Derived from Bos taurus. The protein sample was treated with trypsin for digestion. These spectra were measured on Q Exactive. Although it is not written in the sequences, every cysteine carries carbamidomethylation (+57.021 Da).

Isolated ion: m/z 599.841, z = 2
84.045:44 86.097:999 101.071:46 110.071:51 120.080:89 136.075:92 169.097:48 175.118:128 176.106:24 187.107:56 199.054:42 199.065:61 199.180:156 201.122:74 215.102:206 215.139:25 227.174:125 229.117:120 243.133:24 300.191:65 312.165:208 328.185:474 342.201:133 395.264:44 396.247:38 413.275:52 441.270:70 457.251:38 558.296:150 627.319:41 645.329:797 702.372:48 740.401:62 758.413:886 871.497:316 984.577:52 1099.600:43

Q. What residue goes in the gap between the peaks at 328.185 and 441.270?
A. Subtraction gives 113.085, which matches the residue mass of leucine or isoleucine (L/I) (113.084).

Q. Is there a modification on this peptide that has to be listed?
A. No, nothing to report.

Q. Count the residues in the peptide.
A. It contains 11 residues.

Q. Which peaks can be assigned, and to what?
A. immonium Q-NH3 at 84.05; immonium L/I at 86.10; immonium Q at 101.07; y1 at 175.12; a2 at 187.11; internal LL-CO at 199.18; internal LS at 201.12; b2 at 215.10; internal LL at 227.17; internal DL at 229.12; a3 at 300.19; y3-NH3 at 312.17; b3 at 328.19; internal DLL at 342.20; a4 at 413.28; b4 at 441.27; y4 at 457.25; y5 at 558.30; y6-H2O at 627.32; y6 at 645.33; y7-H2O at 740.40; y7 at 758.41; y8 at 871.50; y9 at 984.58; y10 at 1099.60

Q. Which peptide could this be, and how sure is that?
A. VDLLLSTQPGR
Match confidence: 99%